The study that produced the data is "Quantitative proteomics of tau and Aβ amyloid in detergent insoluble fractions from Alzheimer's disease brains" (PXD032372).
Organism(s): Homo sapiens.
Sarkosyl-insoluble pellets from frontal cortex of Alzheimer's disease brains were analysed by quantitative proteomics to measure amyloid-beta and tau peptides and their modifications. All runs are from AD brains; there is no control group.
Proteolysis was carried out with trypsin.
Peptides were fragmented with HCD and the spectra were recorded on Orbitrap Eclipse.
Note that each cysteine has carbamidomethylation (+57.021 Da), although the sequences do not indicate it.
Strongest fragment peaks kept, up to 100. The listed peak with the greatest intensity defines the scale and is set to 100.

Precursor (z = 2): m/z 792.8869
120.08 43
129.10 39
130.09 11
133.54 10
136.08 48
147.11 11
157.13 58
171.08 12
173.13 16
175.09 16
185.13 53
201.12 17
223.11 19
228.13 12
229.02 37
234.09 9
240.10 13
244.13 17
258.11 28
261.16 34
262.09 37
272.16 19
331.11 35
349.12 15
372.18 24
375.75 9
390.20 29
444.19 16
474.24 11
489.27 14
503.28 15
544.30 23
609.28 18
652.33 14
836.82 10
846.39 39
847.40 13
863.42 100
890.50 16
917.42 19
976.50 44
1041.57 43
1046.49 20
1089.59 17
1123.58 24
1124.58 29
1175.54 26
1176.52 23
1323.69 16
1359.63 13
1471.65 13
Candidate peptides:
- TCSLFLPNYVQDK, 99%
PTMs: only the fixed ones | Explained intensity: 53% | Source protein: Kinase non-catalytic C-lobe domain-containing protein 1 (KNDC1, Q76NI1) | Protein positions: 1520-1532 | Protein's organism: Homo sapiens
Labelled peaks: 120.08 immonium F, 129.10 y(1)-H2O, 130.09 y(1)-NH3, 136.08 immonium Y, 147.11 y(1), 173.13 SL-CO internal, 201.12 SL internal, 228.13 VQ internal, 234.09 a(2), 244.13 y(2)-H2O, 262.09 b(2), 331.11 b(3)-H2O, 349.12 b(3), 372.18 y(3)-H2O, 390.20 y(3), 444.19 b(4)-H2O, 489.27 y(4), 652.33 y(5), 846.39 y(7)-NH3, 863.42 y(7), 976.50 y(8), 1123.58 y(9), 1124.58 y(9) 13C, 1323.69 y(11)
Likely also present: LASYLDKVQALEEANNDLENK [z=3] - 185.13 b(2), 261.16 y(2), 272.16 b(3), 503.28 y(4), 890.50 b(8), 1089.59 b(10), 1359.63 y(12)